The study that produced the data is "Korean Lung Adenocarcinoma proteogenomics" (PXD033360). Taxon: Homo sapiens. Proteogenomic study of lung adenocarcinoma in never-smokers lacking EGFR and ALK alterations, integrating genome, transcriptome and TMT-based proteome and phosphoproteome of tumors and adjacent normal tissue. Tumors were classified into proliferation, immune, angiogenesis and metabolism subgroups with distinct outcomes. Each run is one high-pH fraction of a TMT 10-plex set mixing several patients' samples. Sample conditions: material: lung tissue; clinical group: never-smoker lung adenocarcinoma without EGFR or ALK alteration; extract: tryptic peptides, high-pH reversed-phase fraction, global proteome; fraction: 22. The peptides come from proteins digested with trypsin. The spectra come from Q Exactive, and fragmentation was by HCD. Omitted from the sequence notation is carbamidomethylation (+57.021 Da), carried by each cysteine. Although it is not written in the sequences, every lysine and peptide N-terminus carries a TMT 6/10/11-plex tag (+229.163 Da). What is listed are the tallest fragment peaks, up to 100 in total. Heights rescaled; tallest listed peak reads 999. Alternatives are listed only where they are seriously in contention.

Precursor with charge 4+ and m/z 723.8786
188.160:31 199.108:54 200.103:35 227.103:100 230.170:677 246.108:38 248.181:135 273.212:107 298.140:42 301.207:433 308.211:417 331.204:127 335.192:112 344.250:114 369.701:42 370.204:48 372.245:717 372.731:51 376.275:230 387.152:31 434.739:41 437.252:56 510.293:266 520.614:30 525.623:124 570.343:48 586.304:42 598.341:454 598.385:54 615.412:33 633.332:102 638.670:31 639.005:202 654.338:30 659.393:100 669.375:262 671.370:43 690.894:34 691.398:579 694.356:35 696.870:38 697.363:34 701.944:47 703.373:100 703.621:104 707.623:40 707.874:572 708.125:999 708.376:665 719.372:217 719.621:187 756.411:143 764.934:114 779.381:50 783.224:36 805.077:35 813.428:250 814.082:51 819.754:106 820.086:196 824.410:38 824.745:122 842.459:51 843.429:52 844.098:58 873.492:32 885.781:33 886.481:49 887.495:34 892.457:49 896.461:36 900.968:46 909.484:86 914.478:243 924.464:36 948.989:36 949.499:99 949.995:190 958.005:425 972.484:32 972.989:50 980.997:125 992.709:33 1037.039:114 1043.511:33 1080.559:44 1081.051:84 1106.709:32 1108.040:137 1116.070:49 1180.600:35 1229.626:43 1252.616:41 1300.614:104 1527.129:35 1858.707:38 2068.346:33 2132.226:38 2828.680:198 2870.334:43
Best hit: AAPEASGTPSSDAVSRLEEEM[Oxidation]RK - high
Modifications: oxidation on M21 | Molecular formula: C114[13C]8H204N32[15N]2O44S | Calculated monoisotopic mass: 2891.4700 Da | Precursor error: +5.3 ppm | Matched intensity: 53% | Neutral mass: 2891.485 Da | Order not fixed by the main ion series: P3-E4, P9-D12, A13-R22
Labelled peaks: y1 +K = 376.28; b1 +A = 301.21; b2 +A = 372.25; b4 +PE = 598.34; b5 +A = 669.38; b6 +S = 756.41; b7 +G = 813.43; b8 +T = 914.48; b12 = 1300.61; y3-CH4SO = 615.41; y9-NH3^2+ = 703.37; y15-H2O^2+ = 981.00; y21-NH3^2+ = 1252.62; b8-H2O = 896.46; b10-H2O = 1080.56; a1 = 273.21; a2 = 344.25; a4 = 570.34; a8 = 886.48; precursor-CH4SO^4+ = 707.87; precursor-H2O^4+ = 719.37; precursor-NH3^4+ = 719.62; internal SGT = 246.11; internal APE = 298.14; internal PSSD = 387.15; tag ion = 230.17; precursor-CH4SO^4+ isotope = 708.13; precursor-CH4SO^4+ 2nd isotope = 708.38